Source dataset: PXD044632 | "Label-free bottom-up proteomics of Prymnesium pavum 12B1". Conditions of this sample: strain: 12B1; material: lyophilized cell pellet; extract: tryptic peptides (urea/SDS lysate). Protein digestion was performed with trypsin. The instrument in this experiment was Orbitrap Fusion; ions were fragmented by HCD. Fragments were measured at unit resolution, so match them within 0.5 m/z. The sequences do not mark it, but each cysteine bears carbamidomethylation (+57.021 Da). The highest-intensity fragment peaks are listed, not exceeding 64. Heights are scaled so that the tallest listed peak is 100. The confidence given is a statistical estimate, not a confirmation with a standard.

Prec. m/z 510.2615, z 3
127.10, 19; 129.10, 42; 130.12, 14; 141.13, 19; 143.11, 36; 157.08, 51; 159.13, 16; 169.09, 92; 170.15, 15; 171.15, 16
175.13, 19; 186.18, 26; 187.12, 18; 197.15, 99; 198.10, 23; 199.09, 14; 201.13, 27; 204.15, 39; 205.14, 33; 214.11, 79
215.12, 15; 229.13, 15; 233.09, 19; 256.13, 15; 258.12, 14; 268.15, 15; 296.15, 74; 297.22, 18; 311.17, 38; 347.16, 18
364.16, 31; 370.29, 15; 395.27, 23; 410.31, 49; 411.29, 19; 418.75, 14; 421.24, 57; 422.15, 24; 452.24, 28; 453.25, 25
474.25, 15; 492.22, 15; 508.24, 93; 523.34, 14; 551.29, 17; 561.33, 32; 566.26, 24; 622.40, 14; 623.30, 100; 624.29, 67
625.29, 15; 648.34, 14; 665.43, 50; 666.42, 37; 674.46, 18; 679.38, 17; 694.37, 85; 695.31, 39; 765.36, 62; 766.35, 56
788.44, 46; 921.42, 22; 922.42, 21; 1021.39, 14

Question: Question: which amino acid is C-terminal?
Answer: Lysine (K).

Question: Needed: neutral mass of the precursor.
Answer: It comes to 1527.763 Da, via (m/z − 1.00728) × 3.

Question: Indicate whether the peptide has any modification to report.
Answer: None.

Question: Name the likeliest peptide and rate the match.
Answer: VNPVVVGVAADSGCGK [high]

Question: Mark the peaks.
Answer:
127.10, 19 unassigned; 129.10, 42 y1-H2O; 130.12, 14 unassigned; 141.13, 19 unassigned; 143.11, 36 unassigned; 157.08, 51 unassigned; 159.13, 16 unassigned; 169.09, 92 unassigned; 170.15, 15 unassigned; 171.15, 16 unassigned
175.13, 19 unassigned; 186.18, 26 a2 or y2-H2O; 187.12, 18 unassigned; 197.15, 99 b2-NH3; 198.10, 23 unassigned; 199.09, 14 unassigned; 201.13, 27 unassigned; 204.15, 39 y2; 205.14, 33 unassigned; 214.11, 79 b2
215.12, 15 unassigned; 229.13, 15 unassigned; 233.09, 19 unassigned; 256.13, 15 unassigned; 258.12, 14 unassigned; 268.15, 15 unassigned; 296.15, 74 unassigned; 297.22, 18 unassigned; 311.17, 38 b3; 347.16, 18 y3-NH3
364.16, 31 y3; 370.29, 15 unassigned; 395.27, 23 unassigned; 410.31, 49 b4; 411.29, 19 b4 13C; 418.75, 14 b9++; 421.24, 57 y4; 422.15, 24 unassigned; 452.24, 28 y10-H2O++; 453.25, 25 unassigned
474.25, 15 unassigned; 492.22, 15 unassigned; 508.24, 93 y5; 523.34, 14 unassigned; 551.29, 17 y12-H2O++; 561.33, 32 unassigned; 566.26, 24 unassigned; 622.40, 14 unassigned; 623.30, 100 y6; 624.29, 67 unassigned
625.29, 15 unassigned; 648.34, 14 unassigned; 665.43, 50 b7; 666.42, 37 unassigned; 674.46, 18 unassigned; 679.38, 17 unassigned; 694.37, 85 y7; 695.31, 39 y7 13C; 765.36, 62 y8; 766.35, 56 unassigned
788.44, 46 unassigned; 921.42, 22 y10; 922.42, 21 unassigned; 1021.39, 14 unassigned